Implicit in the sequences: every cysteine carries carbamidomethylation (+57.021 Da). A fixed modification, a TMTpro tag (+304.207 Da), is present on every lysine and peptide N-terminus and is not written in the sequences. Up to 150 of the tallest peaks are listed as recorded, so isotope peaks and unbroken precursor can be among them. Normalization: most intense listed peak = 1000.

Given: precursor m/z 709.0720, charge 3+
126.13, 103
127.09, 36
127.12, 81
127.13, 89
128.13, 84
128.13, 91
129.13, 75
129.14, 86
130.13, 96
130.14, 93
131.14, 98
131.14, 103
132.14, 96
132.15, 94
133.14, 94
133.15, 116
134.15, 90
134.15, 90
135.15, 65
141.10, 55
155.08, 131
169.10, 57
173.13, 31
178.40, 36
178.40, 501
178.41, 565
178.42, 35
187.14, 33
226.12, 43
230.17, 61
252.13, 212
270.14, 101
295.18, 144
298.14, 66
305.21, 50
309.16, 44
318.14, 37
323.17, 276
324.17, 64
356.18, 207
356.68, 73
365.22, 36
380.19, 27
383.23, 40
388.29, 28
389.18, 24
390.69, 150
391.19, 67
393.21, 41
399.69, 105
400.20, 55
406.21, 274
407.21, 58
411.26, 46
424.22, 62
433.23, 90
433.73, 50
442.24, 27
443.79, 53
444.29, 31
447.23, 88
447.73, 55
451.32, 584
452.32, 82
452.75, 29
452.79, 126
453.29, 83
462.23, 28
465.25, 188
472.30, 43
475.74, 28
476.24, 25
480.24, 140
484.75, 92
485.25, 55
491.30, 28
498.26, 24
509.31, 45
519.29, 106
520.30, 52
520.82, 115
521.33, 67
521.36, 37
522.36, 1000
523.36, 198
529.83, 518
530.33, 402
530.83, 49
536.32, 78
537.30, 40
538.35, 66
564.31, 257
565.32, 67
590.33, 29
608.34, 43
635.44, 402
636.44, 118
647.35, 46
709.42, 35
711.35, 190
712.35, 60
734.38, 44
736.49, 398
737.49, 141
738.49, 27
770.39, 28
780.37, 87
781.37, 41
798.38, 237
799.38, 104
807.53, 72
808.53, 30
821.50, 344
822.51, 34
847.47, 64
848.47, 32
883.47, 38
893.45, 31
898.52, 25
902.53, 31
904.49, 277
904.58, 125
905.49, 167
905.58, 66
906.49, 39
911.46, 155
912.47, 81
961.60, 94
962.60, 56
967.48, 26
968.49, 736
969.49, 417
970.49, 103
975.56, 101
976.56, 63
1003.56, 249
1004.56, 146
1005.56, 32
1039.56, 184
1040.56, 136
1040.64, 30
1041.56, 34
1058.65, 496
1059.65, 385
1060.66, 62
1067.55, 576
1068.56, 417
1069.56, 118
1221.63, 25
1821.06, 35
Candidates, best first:
* CVM(ox)SLGVPGPATLAK	99%
Precursor error: +0.4 ppm
Matched intensity: 76%
Bond coverage: 14 of 14
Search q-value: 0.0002
Protein match: FLYWCH family member 2 (FLYWCH2, Q96CP2)
Location: 64-78
Taxon: Homo sapiens
Measured neutral mass: 2124.194 Da
Annotation:
451.32  y(1) +K
522.36  y(2) +A
635.44  y(3) +L
736.49  y(4) +T
807.53  y(5) +A
904.58  y(6) +P
452.79  y(6)^2
961.60  y(7) +G
1058.65  y(8) +P
529.83  y(8)^2
465.25  b(1) +C
564.31  b(2) +V
711.35  b(3) +M(ox)
798.38  b(4) +S
911.46  b(5) +L
968.49  b(6) +G
1067.55  b(7) +V
1221.63  b(9) +PG
443.79  y(6)-H2O^2
472.30  y(7)-H2O^2
1040.64  y(8)-H2O
520.82  y(8)-H2O^2
647.35  b(3)-CH4SO
734.38  b(4)-CH4SO
780.37  b(4)-H2O
847.47  b(5)-CH4SO
893.45  b(5)-H2O
904.49  b(6)-CH4SO
1003.56  b(7)-CH4SO
536.32  a(2)
770.39  a(4)
883.47  a(5)
1039.56  a(7)
127.09  int. PG-CO
141.10  int. PA-CO
155.08  int. PG
169.10  int. PA
226.12  int. GPA
252.13  int. PGP
270.14  int. PAT
323.17  int. PGPA
383.23  int. PATL
424.22  int. PGPAT
537.30  int. PGPATL
305.21  cleaved tag
126.13  reporter ion
127.12  reporter ion
127.13  reporter ion
128.13  reporter ion
128.13  reporter ion
129.13  reporter ion
129.14  reporter ion
130.13  reporter ion
130.14  reporter ion
131.14  reporter ion
131.14  reporter ion
132.14  reporter ion
132.15  reporter ion
133.14  reporter ion
133.15  reporter ion
134.15  reporter ion
134.15  reporter ion
135.15  reporter ion
324.17  int. PGPA iso1
444.29  y(6)-H2O^2 iso1
452.32  y(1) iso1
453.29  y(6)^2 iso1
521.33  y(8)-H2O^2 iso1
523.36  y(2) iso1
530.33  y(8)^2 iso1
530.83  y(8)^2 iso2
565.32  b(2) iso1
636.44  y(3) iso1
712.35  b(3) iso1
737.49  y(4) iso1
738.49  y(4) iso2
781.37  b(4)-H2O iso1
799.38  b(4) iso1
808.53  y(5) iso1
848.47  b(5)-CH4SO iso1
905.49  b(6)-CH4SO iso1
905.58  y(6) iso1
906.49  b(6)-CH4SO iso2
912.47  b(5) iso1
962.60  y(7) iso1
969.49  b(6) iso1
970.49  b(6) iso2
1004.56  b(7)-CH4SO iso1
1005.56  b(7)-CH4SO iso2
1040.56  a(7) iso1
1041.56  a(7) iso2
1059.65  y(8) iso1
1060.66  y(8) iso2
1068.56  b(7) iso1
1069.56  b(7) iso2

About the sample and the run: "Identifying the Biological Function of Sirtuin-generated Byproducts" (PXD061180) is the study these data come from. In terms of species, the sample is from Homo sapiens. Experimental condition: strain: HCT116; material: cell lysate; extract: soluble fraction after 48-58 °C heat gradient; multiplexed treatments: water control, O-acetyl-ADP-ribose, ADP-ribose, nicotinamide, NAD, AMP (1 mM each). Digestion protease: trypsin. Mass spectrometer: Orbitrap Fusion Lumos. Fragmentation method: HCD.